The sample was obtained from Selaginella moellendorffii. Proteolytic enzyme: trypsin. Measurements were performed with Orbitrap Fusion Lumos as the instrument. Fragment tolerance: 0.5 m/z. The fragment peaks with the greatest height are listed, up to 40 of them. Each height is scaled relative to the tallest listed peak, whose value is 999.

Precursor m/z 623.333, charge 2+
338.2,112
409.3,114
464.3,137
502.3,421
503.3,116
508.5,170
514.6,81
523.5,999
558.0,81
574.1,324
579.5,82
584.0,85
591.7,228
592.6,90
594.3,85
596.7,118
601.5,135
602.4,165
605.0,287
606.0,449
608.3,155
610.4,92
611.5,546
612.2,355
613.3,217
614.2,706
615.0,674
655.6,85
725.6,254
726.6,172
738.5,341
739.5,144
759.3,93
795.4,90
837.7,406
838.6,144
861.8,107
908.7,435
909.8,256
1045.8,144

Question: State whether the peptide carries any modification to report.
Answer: No, there is none to report.

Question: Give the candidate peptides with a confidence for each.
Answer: VTHAVFQTASGK
P(correct): 99%

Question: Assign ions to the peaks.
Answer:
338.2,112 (unassigned)
409.3,114 (b4)
464.3,137 (unassigned)
502.3,421 (unassigned)
503.3,116 (unassigned)
508.5,170 (b5)
514.6,81 (unassigned)
523.5,999 (y10²⁺)
558.0,81 (unassigned)
574.1,324 (y11²⁺)
579.5,82 (unassigned)
584.0,85 (unassigned)
591.7,228 (unassigned)
592.6,90 (unassigned)
594.3,85 (unassigned)
596.7,118 (unassigned)
601.5,135 (unassigned)
602.4,165 (unassigned)
605.0,287 (unassigned)
606.0,449 (unassigned)
608.3,155 (unassigned)
610.4,92 (unassigned)
611.5,546 (unassigned)
612.2,355 (unassigned)
613.3,217 (unassigned)
614.2,706 (precursor-H2O²⁺)
615.0,674 (unassigned)
655.6,85 (b6)
725.6,254 (unassigned)
726.6,172 (unassigned)
738.5,341 (y7)
739.5,144 (y7+i)
759.3,93 (unassigned)
795.4,90 (unassigned)
837.7,406 (y8)
838.6,144 (y8+i)
861.8,107 (unassigned)
908.7,435 (y9)
909.8,256 (y9+i)
1045.8,144 (y10)

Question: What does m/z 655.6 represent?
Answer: The peak at m/z 655.6 is b6: the first 6 residues (VTHAVF), charge 1+.

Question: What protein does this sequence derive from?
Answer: ER membrane protein complex subunit 1 (SELMODRAFT_84520, D8R415), residues 27 to 38; it is shared, with other genes numbering 1.

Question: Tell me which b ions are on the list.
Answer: b4, b5 and b6.